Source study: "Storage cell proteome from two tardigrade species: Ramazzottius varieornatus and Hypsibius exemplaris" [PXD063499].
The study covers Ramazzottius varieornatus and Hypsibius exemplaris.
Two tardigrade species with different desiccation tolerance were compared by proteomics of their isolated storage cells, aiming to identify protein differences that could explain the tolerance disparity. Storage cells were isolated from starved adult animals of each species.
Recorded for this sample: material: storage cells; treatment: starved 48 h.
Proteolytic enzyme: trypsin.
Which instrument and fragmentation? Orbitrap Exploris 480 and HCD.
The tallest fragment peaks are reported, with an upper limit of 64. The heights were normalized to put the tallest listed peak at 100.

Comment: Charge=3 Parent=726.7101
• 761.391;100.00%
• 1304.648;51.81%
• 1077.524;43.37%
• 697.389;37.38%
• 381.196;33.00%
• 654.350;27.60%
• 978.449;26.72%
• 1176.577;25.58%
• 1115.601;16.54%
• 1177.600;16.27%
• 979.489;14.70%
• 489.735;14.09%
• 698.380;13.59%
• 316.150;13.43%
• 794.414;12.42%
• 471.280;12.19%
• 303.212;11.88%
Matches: {"SALEYREEVVQIPVDM[Oxidation]VGK": 0.90}
Mods: oxidation on M16
Formula: C95H156N24O32S
Monoisotopic mass: 2177.1038 Da
Backbone bonds with an ion: 5 of 18
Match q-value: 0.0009
Source protein: Fragile X mental retardation syndrome-related protein 1-like protein B (BV898_15036, A0A9X6RK11)
Residues: 283-301
Protein's organism: Hypsibius exemplaris
Neutral mass: 2177.108 Da
Order not fixed by the main ion series: S1-E8, P13-K19
Fragment assignments:
- y7, 761.391
- b11, 1304.648
- b9, 1077.524
- y7-CH4SO, 697.389
- y7^2+, 381.196
- b8, 978.449
- b10, 1176.577
- b17-NH3^2+, 979.489
- b8^2+, 489.735